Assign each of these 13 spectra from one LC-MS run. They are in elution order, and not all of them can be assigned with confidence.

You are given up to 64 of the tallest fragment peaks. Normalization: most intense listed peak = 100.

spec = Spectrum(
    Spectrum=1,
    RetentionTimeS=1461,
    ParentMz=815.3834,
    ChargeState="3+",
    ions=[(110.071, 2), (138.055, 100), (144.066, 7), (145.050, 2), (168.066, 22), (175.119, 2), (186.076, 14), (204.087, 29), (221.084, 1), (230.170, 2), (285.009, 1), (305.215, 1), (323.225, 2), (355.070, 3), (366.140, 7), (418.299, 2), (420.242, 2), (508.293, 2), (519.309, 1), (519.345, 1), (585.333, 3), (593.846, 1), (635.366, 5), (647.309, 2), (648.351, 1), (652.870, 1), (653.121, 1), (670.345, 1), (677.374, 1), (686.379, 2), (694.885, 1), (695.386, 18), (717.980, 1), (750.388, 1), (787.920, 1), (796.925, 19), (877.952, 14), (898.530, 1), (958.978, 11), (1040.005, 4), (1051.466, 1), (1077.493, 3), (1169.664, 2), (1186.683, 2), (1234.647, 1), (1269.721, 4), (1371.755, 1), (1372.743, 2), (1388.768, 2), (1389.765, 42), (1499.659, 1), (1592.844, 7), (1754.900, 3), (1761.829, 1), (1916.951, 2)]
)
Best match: [TMTpro]-ITLHEN[Glycan:HexNAc3Hex4]R
Estimated confidence: 0.90
Assigned peaks: [(175.119, "y1"), (418.299, "b1"), (519.345, "b2"), (898.530, "b5"), (138.055, "oxonium HexNAc fragment"), (144.066, "oxonium HexNAc fragment"), (168.066, "oxonium HexNAc-2H2O"), (186.076, "oxonium HexNAc-H2O"), (204.087, "oxonium HexNAc"), (366.140, "oxonium HexHexNAc"), (593.846, "Y0++"), (695.386, "Y1++"), (796.925, "Y2++"), (877.952, "Y3++"), (958.978, "Y4++"), (1040.005, "Y5++"), (1186.683, "Y0"), (1389.765, "Y1"), (1592.844, "Y2"), (1754.900, "Y3"), (1916.951, "Y4"), (110.071, "immonium H"), (305.215, "tag ion")]

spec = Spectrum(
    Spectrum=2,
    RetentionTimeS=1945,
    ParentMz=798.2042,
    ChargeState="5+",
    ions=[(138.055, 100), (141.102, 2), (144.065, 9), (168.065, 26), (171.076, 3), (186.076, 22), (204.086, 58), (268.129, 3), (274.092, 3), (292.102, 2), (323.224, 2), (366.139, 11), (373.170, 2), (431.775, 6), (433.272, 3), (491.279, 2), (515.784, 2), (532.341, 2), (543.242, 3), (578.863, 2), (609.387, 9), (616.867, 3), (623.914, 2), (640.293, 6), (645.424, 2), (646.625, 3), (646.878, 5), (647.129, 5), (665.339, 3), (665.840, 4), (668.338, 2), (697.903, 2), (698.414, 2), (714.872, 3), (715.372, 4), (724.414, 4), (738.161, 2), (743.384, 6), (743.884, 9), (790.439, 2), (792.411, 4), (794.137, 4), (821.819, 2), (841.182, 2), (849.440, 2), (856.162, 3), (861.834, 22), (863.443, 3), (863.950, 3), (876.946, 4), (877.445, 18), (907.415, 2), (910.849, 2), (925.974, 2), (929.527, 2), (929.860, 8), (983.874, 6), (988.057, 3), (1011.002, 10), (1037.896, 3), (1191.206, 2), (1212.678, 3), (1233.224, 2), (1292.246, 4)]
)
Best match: [TMTpro]-QVIQNVTHK[TMTpro]DSAK[TMTpro] plus an N-glycan near 1607 Da; its composition is open
Estimated confidence: 0.90
Assigned peaks: [(609.387, "y3"), (724.414, "y4"), (578.863, "y5++"), (433.272, "b1"), (532.341, "b2"), (645.424, "b3"), (138.055, "oxonium HexNAc fragment"), (144.065, "oxonium HexNAc fragment"), (168.065, "oxonium HexNAc-2H2O"), (186.076, "oxonium HexNAc-H2O"), (204.086, "oxonium HexNAc"), (366.139, "oxonium HexHexNAc"), (646.625, "Y1++++"), (794.137, "Y0+++"), (861.834, "Y1+++"), (929.527, "Y2+++"), (1292.246, "Y1++"), (646.878, "Y1++++ iso1"), (647.129, "Y1++++ iso2")]

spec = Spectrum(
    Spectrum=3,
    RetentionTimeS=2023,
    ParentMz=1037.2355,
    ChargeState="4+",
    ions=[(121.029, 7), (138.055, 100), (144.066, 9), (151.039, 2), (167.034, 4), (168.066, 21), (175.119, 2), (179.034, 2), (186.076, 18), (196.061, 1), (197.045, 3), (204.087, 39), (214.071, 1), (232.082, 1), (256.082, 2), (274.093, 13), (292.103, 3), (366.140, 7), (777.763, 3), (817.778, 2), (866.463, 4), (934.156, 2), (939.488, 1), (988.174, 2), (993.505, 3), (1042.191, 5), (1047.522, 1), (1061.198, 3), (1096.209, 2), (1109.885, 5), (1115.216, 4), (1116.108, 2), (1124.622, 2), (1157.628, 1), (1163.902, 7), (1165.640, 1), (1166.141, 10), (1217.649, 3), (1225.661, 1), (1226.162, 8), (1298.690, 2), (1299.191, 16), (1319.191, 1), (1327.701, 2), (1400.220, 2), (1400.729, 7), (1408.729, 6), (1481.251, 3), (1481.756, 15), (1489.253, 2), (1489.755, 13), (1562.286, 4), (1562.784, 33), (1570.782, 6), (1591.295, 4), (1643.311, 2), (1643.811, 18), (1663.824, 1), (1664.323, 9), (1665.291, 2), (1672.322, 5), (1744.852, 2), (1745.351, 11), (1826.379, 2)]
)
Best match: not identified

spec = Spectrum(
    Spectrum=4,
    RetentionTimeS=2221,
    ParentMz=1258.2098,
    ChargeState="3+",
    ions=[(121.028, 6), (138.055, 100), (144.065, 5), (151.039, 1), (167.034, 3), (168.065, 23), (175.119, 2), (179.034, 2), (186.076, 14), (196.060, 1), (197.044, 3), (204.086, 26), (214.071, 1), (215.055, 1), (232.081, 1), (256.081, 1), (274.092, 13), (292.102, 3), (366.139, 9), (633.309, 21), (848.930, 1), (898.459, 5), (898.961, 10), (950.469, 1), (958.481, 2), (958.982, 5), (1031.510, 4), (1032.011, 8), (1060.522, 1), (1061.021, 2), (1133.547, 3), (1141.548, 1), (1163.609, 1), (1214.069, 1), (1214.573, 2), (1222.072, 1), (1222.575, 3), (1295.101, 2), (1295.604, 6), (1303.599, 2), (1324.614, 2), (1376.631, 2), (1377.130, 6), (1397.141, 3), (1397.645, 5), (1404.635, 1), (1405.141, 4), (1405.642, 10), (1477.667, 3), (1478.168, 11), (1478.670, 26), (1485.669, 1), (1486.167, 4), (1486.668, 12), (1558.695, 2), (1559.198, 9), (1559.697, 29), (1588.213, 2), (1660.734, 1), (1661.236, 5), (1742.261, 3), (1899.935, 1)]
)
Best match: no reliable match

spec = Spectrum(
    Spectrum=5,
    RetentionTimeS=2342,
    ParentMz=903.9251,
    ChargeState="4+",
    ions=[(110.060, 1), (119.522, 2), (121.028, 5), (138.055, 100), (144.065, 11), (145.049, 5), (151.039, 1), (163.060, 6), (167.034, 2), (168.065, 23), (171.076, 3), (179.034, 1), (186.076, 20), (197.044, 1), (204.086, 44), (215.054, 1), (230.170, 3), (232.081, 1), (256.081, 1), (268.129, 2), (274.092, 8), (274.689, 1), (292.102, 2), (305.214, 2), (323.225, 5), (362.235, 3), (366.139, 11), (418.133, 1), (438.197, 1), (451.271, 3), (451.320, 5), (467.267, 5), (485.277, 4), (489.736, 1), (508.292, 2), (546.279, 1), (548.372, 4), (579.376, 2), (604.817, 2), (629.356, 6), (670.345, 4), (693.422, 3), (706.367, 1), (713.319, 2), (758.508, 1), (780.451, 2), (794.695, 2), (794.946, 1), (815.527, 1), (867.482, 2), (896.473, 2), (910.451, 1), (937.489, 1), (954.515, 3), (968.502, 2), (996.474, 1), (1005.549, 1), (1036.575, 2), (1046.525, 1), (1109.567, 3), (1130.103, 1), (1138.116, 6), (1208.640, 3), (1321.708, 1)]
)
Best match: [TMTpro]-SENASLVLSSSNQK[TMTpro] with an N-glycan of about 1541 Da, composition not settled
Estimated confidence: 0.90
Assigned peaks: [(451.320, "y1"), (579.376, "y2"), (693.422, "y3"), (780.451, "y4"), (867.482, "y5"), (954.515, "y6"), (706.367, "b4"), (1005.549, "b7"), (937.489, "y6-NH3"), (138.055, "oxonium HexNAc fragment"), (144.065, "oxonium HexNAc fragment"), (168.065, "oxonium HexNAc-2H2O"), (186.076, "oxonium HexNAc-H2O"), (204.086, "oxonium HexNAc"), (366.139, "oxonium HexHexNAc"), (1036.575, "Y0++"), (1138.116, "Y1++"), (305.214, "tag ion")]

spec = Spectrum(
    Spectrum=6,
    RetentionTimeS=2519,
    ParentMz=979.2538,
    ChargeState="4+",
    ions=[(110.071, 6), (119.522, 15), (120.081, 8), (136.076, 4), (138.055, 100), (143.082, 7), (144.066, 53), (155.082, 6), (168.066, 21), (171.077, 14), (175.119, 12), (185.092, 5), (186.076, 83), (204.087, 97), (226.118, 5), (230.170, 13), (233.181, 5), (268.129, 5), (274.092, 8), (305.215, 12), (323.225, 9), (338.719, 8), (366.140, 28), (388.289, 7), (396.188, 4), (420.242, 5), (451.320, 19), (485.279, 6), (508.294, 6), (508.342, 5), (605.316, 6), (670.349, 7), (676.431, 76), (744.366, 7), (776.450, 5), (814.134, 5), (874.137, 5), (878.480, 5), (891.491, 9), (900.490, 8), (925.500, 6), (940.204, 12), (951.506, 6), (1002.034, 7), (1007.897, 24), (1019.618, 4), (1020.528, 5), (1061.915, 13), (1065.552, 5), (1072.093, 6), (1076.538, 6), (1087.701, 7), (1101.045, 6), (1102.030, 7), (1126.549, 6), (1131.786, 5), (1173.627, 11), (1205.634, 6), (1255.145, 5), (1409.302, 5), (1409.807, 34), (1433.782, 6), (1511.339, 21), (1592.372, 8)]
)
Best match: not identified

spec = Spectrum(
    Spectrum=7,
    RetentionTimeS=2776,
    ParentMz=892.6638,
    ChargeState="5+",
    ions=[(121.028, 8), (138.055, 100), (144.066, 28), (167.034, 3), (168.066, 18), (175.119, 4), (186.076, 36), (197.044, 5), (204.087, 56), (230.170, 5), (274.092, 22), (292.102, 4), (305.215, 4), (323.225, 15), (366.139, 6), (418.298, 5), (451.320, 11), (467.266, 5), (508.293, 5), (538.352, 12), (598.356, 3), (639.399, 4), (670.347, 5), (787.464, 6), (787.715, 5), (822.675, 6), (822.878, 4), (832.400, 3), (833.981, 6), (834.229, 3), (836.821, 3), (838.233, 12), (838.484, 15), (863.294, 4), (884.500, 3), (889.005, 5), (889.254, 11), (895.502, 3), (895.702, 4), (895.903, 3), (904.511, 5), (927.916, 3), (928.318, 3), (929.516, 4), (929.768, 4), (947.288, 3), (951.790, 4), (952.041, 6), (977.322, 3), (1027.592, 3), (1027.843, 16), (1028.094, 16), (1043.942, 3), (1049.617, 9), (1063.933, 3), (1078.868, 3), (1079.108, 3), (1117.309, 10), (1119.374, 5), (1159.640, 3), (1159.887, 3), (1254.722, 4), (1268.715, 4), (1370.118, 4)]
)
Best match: none found

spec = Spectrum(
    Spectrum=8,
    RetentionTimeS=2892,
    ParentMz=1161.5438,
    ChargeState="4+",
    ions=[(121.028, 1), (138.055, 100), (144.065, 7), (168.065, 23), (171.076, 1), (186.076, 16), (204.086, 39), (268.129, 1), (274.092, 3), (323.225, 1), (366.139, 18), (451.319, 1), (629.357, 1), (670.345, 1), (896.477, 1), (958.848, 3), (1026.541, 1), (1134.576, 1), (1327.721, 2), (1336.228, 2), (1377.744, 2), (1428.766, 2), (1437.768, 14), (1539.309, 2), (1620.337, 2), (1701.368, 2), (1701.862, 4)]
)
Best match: not identified

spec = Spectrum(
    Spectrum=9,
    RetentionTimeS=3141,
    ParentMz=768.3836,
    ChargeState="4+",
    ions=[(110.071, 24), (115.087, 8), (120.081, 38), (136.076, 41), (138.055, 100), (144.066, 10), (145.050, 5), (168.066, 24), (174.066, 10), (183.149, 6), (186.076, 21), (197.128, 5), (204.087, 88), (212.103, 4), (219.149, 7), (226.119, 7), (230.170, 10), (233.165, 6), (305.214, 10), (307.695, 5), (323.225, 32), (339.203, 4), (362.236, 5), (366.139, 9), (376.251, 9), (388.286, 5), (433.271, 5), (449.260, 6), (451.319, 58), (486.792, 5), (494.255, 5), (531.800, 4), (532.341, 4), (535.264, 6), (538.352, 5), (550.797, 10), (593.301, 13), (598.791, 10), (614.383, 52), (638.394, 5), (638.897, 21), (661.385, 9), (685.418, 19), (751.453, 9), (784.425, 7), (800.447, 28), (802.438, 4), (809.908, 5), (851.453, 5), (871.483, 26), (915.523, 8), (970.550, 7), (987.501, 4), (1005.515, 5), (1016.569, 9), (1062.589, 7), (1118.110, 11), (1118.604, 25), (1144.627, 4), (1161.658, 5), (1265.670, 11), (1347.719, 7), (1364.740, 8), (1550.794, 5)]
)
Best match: [TMTpro]-AGPN[Glycan:HexNAc2Hex3Fuc1]GTLFVADAYK[TMTpro]
Estimated confidence: 0.90
Assigned peaks: [(451.319, "y1"), (614.383, "y2"), (307.695, "y2++"), (685.418, "y3"), (800.447, "y4"), (871.483, "y5"), (970.550, "y6"), (376.251, "b1"), (433.271, "b2"), (802.438, "b6"), (915.523, "b7"), (1062.589, "b8"), (1161.658, "b9"), (1347.719, "b11"), (550.797, "y7-NH3++"), (784.425, "b6-H2O"), (1144.627, "b9-NH3"), (138.055, "oxonium HexNAc fragment"), (144.066, "oxonium HexNAc fragment"), (168.066, "oxonium HexNAc-2H2O"), (186.076, "oxonium HexNAc-H2O"), (204.087, "oxonium HexNAc"), (366.139, "oxonium HexHexNAc"), (1016.569, "Y0++"), (1118.110, "Y1++"), (212.103, "PN internal"), (120.081, "immonium F"), (136.076, "immonium Y"), (305.214, "tag ion"), (1118.604, "Y1++ iso1")]

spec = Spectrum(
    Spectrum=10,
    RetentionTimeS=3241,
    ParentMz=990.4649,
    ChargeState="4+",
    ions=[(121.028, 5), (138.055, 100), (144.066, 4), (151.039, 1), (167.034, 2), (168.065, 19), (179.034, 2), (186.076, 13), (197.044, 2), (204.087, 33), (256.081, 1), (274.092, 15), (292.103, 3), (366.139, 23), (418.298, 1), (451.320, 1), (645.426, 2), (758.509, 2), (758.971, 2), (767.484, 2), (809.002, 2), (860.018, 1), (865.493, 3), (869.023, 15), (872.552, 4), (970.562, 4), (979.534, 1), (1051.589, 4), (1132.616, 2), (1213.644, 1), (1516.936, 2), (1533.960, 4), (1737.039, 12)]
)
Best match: [TMTpro]-LLNINPNK[TMTpro] carrying about 2425 Da of N-glycan of unsettled composition
Estimated confidence: 0.90
Assigned peaks: [(451.320, "y1"), (418.298, "b1"), (645.426, "b3"), (758.509, "b4"), (872.552, "b5"), (138.055, "oxonium HexNAc fragment"), (144.066, "oxonium HexNAc fragment"), (168.065, "oxonium HexNAc-2H2O"), (186.076, "oxonium HexNAc-H2O"), (204.087, "oxonium HexNAc"), (274.092, "oxonium NeuAc-H2O"), (292.103, "oxonium NeuAc"), (366.139, "oxonium HexHexNAc"), (767.484, "Y0++"), (869.023, "Y1++"), (970.562, "Y2++"), (1051.589, "Y3++"), (1132.616, "Y4++"), (1213.644, "Y5++"), (1533.960, "Y0"), (1737.039, "Y1")]

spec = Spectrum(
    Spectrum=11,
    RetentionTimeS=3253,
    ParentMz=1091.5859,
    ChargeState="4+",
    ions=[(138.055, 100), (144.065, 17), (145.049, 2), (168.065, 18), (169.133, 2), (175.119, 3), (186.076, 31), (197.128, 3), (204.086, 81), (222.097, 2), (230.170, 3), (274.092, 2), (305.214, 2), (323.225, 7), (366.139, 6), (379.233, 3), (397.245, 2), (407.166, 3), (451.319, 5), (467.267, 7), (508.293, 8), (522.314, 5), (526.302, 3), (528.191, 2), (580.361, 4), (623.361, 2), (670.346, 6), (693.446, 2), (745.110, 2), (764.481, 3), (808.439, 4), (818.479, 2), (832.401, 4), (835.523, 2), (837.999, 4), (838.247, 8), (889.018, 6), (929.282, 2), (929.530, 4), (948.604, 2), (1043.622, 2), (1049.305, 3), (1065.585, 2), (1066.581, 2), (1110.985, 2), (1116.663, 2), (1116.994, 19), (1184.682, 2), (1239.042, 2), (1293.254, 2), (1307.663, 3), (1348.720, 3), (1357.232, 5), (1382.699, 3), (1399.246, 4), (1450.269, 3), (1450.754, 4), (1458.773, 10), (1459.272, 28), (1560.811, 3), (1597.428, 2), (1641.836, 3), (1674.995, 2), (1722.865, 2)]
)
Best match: [TMTpro]-NLEK[TMTpro]N[Glycan:HexNAc2Hex5]STK[TMTpro]QEILAALEK[TMTpro] at M+1
Estimated confidence: 0.90
Assigned peaks: [(451.319, "y1"), (580.361, "y2"), (693.446, "y3"), (764.481, "y4"), (835.523, "y5"), (948.604, "y6"), (138.055, "oxonium HexNAc fragment"), (144.065, "oxonium HexNAc fragment"), (168.065, "oxonium HexNAc-2H2O"), (186.076, "oxonium HexNAc-H2O"), (204.086, "oxonium HexNAc"), (366.139, "oxonium HexHexNAc"), (528.191, "oxonium Hex2HexNAc"), (837.999, "Y1++++"), (929.282, "Y3++++"), (1049.305, "Y0+++"), (1116.994, "Y1+++"), (1184.682, "Y2+++"), (1674.995, "Y1++"), (305.214, "tag ion"), (838.247, "Y1++++ iso1"), (929.530, "Y3++++ iso1")]

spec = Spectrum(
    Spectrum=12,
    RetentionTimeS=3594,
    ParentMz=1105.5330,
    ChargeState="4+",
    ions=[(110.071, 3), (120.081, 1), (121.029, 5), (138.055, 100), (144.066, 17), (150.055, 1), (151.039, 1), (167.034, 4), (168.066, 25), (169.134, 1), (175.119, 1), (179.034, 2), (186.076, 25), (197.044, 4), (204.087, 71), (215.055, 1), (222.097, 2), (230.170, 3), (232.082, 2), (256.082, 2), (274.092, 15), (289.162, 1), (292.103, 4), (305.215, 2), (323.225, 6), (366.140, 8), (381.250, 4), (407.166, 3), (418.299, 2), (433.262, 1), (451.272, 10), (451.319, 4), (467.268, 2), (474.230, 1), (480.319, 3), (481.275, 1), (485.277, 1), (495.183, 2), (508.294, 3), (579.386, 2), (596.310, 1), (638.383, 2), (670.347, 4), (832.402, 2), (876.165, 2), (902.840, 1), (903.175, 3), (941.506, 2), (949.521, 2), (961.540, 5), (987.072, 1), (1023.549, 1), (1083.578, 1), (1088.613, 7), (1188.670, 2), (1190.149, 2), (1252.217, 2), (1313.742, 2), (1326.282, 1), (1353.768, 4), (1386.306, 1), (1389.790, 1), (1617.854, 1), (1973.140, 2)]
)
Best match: [TMTpro]-GLYHLN[Glycan:HexNAc4Hex5NeuAc1]LTVGGIPFHEK[TMTpro] at M+2
Estimated confidence: 0.90
Assigned peaks: [(451.319, "y1"), (961.540, "y5"), (481.275, "y5++"), (1188.670, "y8"), (467.268, "y14++++"), (638.383, "b3"), (138.055, "oxonium HexNAc fragment"), (144.066, "oxonium HexNAc fragment"), (168.066, "oxonium HexNAc-2H2O"), (186.076, "oxonium HexNAc-H2O"), (204.087, "oxonium HexNAc"), (274.092, "oxonium NeuAc-H2O"), (292.103, "oxonium NeuAc"), (366.140, "oxonium HexHexNAc"), (902.840, "Y1+++"), (1252.217, "Y0++"), (1353.768, "Y1++"), (110.071, "immonium H"), (120.081, "immonium F"), (305.215, "tag ion"), (903.175, "Y1+++ iso1")]

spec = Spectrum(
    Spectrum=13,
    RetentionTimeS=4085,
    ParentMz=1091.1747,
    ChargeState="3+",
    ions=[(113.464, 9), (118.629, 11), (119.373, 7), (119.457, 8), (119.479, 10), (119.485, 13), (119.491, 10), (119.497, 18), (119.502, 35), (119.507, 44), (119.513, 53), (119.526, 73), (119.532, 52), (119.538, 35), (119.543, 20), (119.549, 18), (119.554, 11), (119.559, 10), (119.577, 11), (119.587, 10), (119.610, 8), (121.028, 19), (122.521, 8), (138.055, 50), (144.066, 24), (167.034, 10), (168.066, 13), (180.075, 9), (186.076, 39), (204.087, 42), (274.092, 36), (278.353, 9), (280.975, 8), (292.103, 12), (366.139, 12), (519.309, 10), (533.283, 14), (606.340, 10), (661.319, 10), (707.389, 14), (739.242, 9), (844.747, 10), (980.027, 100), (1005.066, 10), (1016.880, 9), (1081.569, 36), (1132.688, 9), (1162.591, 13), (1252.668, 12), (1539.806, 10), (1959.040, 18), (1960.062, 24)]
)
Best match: not identified

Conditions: Source species: Homo sapiens. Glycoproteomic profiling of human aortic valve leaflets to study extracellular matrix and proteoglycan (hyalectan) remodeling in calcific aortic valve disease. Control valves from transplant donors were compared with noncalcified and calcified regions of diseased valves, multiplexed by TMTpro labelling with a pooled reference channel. The peptides result from digestion with trypsin. Fragmentation: HCD; instrument: Orbitrap Ascend.